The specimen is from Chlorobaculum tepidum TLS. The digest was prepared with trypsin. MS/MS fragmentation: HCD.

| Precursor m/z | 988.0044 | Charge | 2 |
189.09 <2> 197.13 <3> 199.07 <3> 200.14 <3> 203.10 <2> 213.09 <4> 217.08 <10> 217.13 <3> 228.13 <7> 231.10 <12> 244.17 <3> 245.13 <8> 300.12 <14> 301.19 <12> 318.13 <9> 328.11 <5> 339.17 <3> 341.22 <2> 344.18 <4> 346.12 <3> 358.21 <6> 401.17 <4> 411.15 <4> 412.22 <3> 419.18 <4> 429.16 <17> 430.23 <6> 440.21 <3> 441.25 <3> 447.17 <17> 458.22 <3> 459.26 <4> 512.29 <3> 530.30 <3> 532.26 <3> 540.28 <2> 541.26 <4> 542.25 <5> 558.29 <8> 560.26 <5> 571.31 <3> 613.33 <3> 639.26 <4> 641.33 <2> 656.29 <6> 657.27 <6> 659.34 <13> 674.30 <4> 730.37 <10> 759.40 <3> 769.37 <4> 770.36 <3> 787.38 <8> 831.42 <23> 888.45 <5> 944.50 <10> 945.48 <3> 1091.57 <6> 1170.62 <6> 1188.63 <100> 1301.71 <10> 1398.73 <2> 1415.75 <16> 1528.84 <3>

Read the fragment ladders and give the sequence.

Precursor record: m/z 988.0044 | charge 2+ | neutral mass 1973.994 Da.

The y ions, taken from the C-terminus, build up from water plus a proton (19.018):
y2 244.17: +225.15 = tentatively K + P, order unknown
y3 301.19: +57.02 = G
y4 430.23: +129.04 = E
y5 558.29: +128.06 = Q
y6 659.34: +101.05 = T
y7 730.37: +71.03 = A
y8 831.42: +101.05 = T
y9 944.50: +113.08 = L/I
y10 1091.57: +147.07 = F
y11 1188.63: +97.06 = P
y12 1301.71: +113.08 = L/I
y13 1415.75: +114.04 = N
y14 1528.84: +113.09 = L/I
Remainder from the last y ion to MH+: 446.16 = an open gap

Starting from a proton (1.007), the b series reads from the N-terminus:
b2 217.08: +216.07 = tentatively D + T, or E + S, order unknown
b3 318.13: +101.05 = T
b4 447.17: +129.04 = E
b5 560.26: +113.09 = L/I
b6 674.30: +114.04 = N
b7 787.38: +113.08 = L/I

Reading, N- to C-terminus: <216.07>TELNLPFLTATQEG<225.15> (unresolved stretches are given as masses). Any L could be I.

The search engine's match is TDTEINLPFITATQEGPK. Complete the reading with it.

The gap of 216.07 is TD, calculated 216.075.
The gap of 225.15 is PK, calculated 225.148.
The peptide's calculated mass is 1973.995 Da.

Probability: 0.99
Fragment matches: 189.09 is a2; 199.07 is b2-H2O; 200.14 is IN-CO internal; 203.10 is TE-CO internal; 213.09 is TE-H2O internal; 217.08 is b2; 217.13 is PF-CO internal; 228.13 is IN internal; 231.10 is TE internal; 244.17 is y2; 245.13 is PF internal; 300.12 is b3-H2O; 301.19 is y3; 318.13 is b3; 328.11 is DTE-H2O internal; 341.22 is INL internal; 344.18 is TEI internal; 346.12 is DTE internal; 358.21 is LPF internal; 412.22 is y4-H2O; 419.18 is a4; 429.16 is b4-H2O; 430.23 is y4; 447.17 is b4; 458.22 is TEIN internal; 459.26 is PFIT internal; 530.30 is PFITA internal; 532.26 is a5; 540.28 is y5-H2O; 541.26 is y5-NH3; 542.25 is b5-H2O; 558.29 is y5; 560.26 is b5; 641.33 is y6-H2O; 656.29 is b6-H2O; 657.27 is b6-NH3; 659.34 is y6; 674.30 is b6; 730.37 is y7; 769.37 is b7-H2O; 770.36 is b7-NH3; 787.38 is b7; 831.42 is y8; 944.50 is y9; 1091.57 is y10; 1170.62 is y11-H2O; 1188.63 is y11; 1301.71 is y12; 1398.73 is y13-NH3; 1415.75 is y13; 1528.84 is y14